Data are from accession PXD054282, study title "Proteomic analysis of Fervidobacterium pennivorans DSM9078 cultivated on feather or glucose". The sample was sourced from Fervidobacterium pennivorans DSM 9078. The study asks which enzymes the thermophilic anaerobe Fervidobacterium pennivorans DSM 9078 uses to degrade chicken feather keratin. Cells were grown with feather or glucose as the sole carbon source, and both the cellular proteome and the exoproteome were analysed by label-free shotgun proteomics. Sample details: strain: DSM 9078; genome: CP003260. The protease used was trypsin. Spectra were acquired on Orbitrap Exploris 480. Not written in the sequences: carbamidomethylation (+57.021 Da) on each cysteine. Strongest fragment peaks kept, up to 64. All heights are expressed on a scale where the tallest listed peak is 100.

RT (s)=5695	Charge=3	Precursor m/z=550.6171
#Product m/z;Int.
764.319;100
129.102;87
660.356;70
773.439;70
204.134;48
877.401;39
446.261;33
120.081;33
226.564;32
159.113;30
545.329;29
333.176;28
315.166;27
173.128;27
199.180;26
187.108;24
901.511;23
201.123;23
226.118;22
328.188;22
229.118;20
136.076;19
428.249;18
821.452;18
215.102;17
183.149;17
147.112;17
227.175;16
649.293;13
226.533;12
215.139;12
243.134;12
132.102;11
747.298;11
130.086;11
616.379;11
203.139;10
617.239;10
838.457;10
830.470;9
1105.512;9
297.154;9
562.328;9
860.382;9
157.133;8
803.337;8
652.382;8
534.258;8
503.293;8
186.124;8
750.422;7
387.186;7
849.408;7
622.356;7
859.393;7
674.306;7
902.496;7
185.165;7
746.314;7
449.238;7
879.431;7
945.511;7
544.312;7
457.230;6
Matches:
1. KNGSFDDILDVLEGK (0.99)
Molecular formula: C72H116N18O26
Calculated mass: 1648.8308 Da
Mass error: -0.8 ppm
Cleavages seen: 9 of 14
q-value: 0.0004
Residues the ladder does not order: K1-D6
Fragment annotation: 120.081 (immonium F) | 129.102 (y1-H2O+) | 130.086 (y1-NH3+) | 147.112 (y1+) | 186.124 (y2-H2O+) | 187.108 (y2-NH3+) | 199.180 (internal-IL-CO) | 201.123 (internal-DI-CO) | 204.134 (y2+) | 215.102 (internal-DV) | 215.139 (internal-LE-CO) | 226.118 (b2-NH3+) | 227.175 (internal-IL) | 229.118 (internal-DI) | 243.134 (internal-LE) | 315.166 (y3-H2O+) | 328.188 (internal-LDV) | 333.176 (y3+) | 428.249 (y4-H2O+) | 446.261 (y4+) | 457.230 (internal-DDIL) | 545.329 (y5+) | 649.293 (b6+) | 660.356 (y6+) | 746.314 (b7-H2O+) | 747.298 (b7-NH3+) | 764.319 (b7+) | 773.439 (y7+) | 849.408 (a8+) | 859.393 (b8-H2O+) | 860.382 (b8-NH3+) | 877.401 (b8+) | 1105.512 (b10+)